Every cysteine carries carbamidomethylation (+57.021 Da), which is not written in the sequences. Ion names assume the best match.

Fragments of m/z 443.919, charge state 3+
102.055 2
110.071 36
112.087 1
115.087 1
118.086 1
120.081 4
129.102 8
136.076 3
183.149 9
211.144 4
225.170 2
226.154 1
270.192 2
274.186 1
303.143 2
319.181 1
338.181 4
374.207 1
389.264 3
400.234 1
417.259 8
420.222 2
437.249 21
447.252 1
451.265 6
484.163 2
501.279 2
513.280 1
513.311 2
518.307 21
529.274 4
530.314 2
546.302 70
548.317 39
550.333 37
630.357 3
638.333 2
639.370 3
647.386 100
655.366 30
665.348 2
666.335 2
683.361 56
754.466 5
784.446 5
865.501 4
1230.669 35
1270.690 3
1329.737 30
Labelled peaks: 118.086 is y1 +V | 274.186 is y2 +R | 437.249 is y3 +Y | 550.333 is y4 +L | 647.386 is y5 +P | 784.446 is y6 +H | 270.192 is b2 +RL | 417.259 is b3 +F | 546.302 is b4 +E | 683.361 is b5 +H | 447.252 is b7²⁺ +PL | 420.222 is y3-NH3 | 630.357 is y5-NH3 | 400.234 is b3-NH3 | 529.274 is b4-NH3 | 665.348 is b5-H2O | 666.335 is b5-NH3 | 389.264 is a3 | 518.307 is a4 | 655.366 is a5 | 1329.737 is parent | 183.149 is int PL-CO | 211.144 is int PL | 374.207 is int PLY | 102.055 is imm. E | 110.071 is imm. H | 112.087 is imm. R-NH3 | 120.081 is imm. F | 136.076 is imm. Y
Proposed peptide: RLFEHPLYRV
How sure: 0.99
Next best: none close
Monoisotopic mass: 1328.7353 Da | Bond coverage: 8 of 9 | Observed mass: 1328.735 Da

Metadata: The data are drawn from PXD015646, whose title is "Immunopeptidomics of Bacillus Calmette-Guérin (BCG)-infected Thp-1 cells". Take into account that no protease digestion was applied to these peptides. Spectrometer: Orbitrap Fusion Lumos.